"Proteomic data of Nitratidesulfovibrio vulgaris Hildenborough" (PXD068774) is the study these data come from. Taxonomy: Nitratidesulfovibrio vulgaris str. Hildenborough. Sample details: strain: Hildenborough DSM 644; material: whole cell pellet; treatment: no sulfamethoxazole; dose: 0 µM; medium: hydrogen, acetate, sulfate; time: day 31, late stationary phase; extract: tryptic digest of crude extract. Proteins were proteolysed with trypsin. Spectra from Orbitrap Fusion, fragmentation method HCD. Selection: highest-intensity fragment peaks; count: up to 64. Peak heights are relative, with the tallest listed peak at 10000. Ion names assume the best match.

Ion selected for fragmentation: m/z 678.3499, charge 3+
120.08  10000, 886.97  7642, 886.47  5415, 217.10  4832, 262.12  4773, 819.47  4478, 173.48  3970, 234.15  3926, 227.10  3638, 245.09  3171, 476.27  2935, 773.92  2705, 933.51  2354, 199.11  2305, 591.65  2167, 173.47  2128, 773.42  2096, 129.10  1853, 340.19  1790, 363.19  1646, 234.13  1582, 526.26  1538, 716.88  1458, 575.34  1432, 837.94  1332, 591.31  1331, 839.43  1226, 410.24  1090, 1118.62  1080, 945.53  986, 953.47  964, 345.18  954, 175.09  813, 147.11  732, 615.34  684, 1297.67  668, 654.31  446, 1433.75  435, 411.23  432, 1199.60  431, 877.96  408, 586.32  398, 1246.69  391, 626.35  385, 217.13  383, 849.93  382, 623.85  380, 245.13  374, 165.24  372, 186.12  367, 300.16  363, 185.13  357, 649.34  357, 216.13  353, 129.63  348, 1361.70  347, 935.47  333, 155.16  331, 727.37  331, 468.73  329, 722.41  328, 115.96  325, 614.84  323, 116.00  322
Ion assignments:
120.08	imm. F
886.97	y16^2+ 13C
886.47	y16^2+
262.12	b2
819.47	y7
234.15	y2
227.10	internal-PE
245.09	b2-NH3
476.27	y4
773.92	y14^2+ 13C
933.51	y8
199.11	internal-PE-CO
591.65	y16^3+ 13C
773.42	y14^2+
129.10	y1-H2O
340.19	internal-PEL
363.19	y3
234.13	a2
526.26	internal-PELAD
716.88	y13^2+
575.34	y5
837.94	y15^2+
591.31	y16^3+
410.24	y7^2+
1118.62	y10
345.18	y3-H2O
147.11	y1
654.31	internal-PELADQ
411.23	internal-PELA
877.96	y16-NH3^2+
586.32	internal-PFVLE
1246.69	y11
217.13	internal-PF-CO
623.85	y11^2+
245.13	internal-PF
186.12	internal-GK
300.16	internal-LAD
185.13	internal-LA
216.13	y2-H2O
1361.70	y12
722.41	y6
614.84	y11-H2O^2+
Match: FNPELADQGKNPFVLESK, probability 99%
Modified residues: none
Formula: C92H141N23O29
Calculated monoisotopic mass: 2032.0266 Da
Intensity explained: 79%
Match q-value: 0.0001
Protein: Pyruvate:ferredoxin oxidoreductase (poR, Q726T1)
Species: Nitratidesulfovibrio vulgaris
Neutral mass: 2032.028 Da